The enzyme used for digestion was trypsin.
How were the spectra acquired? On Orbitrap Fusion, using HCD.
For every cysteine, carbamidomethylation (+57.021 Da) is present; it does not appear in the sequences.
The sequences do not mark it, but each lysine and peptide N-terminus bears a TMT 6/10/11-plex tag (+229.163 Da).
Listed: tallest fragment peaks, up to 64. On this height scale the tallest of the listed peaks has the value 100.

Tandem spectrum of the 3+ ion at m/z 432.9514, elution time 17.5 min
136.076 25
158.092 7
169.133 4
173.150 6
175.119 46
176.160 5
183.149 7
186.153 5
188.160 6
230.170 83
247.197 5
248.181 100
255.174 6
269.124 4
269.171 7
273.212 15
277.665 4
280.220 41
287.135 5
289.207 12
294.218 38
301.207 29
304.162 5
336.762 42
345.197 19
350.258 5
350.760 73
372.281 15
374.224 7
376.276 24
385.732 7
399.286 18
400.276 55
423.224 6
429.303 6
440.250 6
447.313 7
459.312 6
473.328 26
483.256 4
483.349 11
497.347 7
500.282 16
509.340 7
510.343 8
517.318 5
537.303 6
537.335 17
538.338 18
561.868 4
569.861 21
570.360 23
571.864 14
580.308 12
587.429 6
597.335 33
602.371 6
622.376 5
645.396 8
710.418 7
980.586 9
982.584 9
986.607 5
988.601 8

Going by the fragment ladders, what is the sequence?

With m/z 432.9514 and charge 3+, the precursor has a neutral mass of 1295.832 Da.

Reading the y ions from the C-terminus, with water plus a proton (19.018) as the start:
y1 175.119: +156.101 = R
y2 304.162: +129.043 = E
y4 500.282: +196.120 = a mass that would fit P + V
y5 597.335: +97.053 = P
y6 710.418: +113.083 = L/I
Difference between MH+ and the last y ion: 586.42 = K(+229.16) with the terminal +229.16

These steps get as far as KLP[196.120 Da]ER, leaving the gaps open. Each L may be isoleucine.

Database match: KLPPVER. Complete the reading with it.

196.120: PV, 196.121 by calculation
Total: 1295.833 Da calculated, 1295.832 Da from the precursor.

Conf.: very high, 99%
Fragment matches: 158.09: y1-NH3; 175.12: y1; 230.17: cleaved tag; 287.14: y2-NH3; 294.22: b1++; 304.16: y2; 350.76: b2++; 399.29: b3++; 423.22: internal PPVE; 483.26: y4-NH3; 497.35: b5++; 500.28: y4; 561.87: b6++; 580.31: y5-NH3; 587.43: b1; 597.34: y5; 710.42: y6